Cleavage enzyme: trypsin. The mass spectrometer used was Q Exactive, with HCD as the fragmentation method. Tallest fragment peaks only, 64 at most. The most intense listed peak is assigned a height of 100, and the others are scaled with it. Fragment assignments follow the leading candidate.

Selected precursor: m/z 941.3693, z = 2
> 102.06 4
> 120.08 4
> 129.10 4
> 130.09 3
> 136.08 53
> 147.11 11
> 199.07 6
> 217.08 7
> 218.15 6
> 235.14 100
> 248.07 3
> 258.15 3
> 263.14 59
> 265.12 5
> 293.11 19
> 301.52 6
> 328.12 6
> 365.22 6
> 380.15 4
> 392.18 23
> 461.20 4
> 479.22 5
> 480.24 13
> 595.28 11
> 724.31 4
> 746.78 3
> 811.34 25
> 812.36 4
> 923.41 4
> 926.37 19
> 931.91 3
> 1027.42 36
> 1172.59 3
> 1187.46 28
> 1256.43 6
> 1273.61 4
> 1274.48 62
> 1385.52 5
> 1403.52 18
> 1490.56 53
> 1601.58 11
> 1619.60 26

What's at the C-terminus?
Lysine, i.e. K.

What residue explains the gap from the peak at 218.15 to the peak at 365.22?
Gap 147.07: phenylalanine (F), residue mass 147.07.

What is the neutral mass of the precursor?
Using (m/z − 1.00728) × 2, the mass is 1880.724 Da.

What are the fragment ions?
y1 (147.11) | y2 (218.15) | y3 (365.22) | y4 (480.24) | y5 (595.28) | y6 (724.31) | y7 (811.34) | y8 (926.37) | y9 (1027.42) | y10 (1187.46) | y11 (1274.48) | y12 (1403.52) | y13 (1490.56) | y14 (1619.60) | b2 (263.14) | b3 (392.18) | b4 (479.22) | y1-H2O (129.10) | y1-NH3 (130.09) | y12-H2O (1385.52) | y14-H2O (1601.58) | b4-H2O (461.20) | a2 (235.14) | internal ES-H2O (199.07) | internal ES (217.08) | internal SC(+57.02) (248.07) | internal YE-CO (265.12) | internal YE (293.11) | immonium E (102.06) | immonium F (120.08) | immonium Y (136.08)

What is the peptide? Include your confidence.
VYESESC(+57.02)TDSEDDFAK (99%)

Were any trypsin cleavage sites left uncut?
Missed cleavages: none.

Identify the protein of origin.
DNA polymerase delta subunit 3 (POLD3, Q5ZK28, Gallus gallus), residues 398 to 413.

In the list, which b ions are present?
b2, b3 and b4.